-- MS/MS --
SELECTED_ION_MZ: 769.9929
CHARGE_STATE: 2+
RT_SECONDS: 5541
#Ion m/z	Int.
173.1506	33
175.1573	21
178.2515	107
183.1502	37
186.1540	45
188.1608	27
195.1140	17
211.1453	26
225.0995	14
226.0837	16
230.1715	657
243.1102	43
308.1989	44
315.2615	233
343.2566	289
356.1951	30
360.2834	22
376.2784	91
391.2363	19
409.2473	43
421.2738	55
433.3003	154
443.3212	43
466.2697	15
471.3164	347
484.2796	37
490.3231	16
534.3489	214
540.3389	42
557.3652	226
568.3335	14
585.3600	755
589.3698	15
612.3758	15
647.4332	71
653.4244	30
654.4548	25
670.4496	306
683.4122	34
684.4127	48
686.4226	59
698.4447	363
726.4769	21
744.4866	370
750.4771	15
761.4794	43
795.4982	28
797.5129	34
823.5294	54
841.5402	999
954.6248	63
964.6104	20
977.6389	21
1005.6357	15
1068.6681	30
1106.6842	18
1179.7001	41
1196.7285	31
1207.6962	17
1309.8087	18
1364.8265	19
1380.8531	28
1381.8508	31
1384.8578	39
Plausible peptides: {"(+229.16)-IQNLPPLTGK(+229.16)": "near certain, 99%"}
Elemental formula: C65[13C]8H125N15[15N]2O18
Precursor error: +7.5 ppm
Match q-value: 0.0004
From protein: GHMP kinase (Dhaf_1308, B8G246)
Taxon: Desulfitobacterium hafniense
Observed mass: 1537.971 Da
Assignments: internal-LP-CO 183.1502, internal-PP 195.1140, internal-LP 211.1453, whole tag 230.1715, internal-QN 243.1102, internal-LPP 308.1989, a1 315.2615, b1 343.2566, internal-QNL 356.1951, y1 376.2784, internal-PPLT 409.2473, y6++ 421.2738, y2 433.3003, a2 443.3212, internal-PPLTG 466.2697, b2 471.3164, y3 534.3489, a3 557.3652, b3-NH3 568.3335, b3 585.3600, y4 647.4332, a4 670.4496, b4 698.4447, y5-H2O 726.4769, y5 744.4866, parent-NH3++ 761.4794, b5 795.4982, y6-H2O 823.5294, y6 841.5402, y7 954.6248, a7 977.6389, b7 1005.6357, y8 1068.6681, b8 1106.6842, y9-NH3 1179.7001, y9 1196.7285

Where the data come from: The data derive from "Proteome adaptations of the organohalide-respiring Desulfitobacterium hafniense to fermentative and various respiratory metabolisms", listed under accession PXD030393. Organism: Desulfitobacterium hafniense DCB-2. Sample conditions: strain: DCB-2; material: cells; extract: OFF-Gel peptide fraction; fraction: 12. Enzymatic digestion was performed using trypsin. MS instrument: Orbitrap Fusion Lumos | fragmentation: HCD.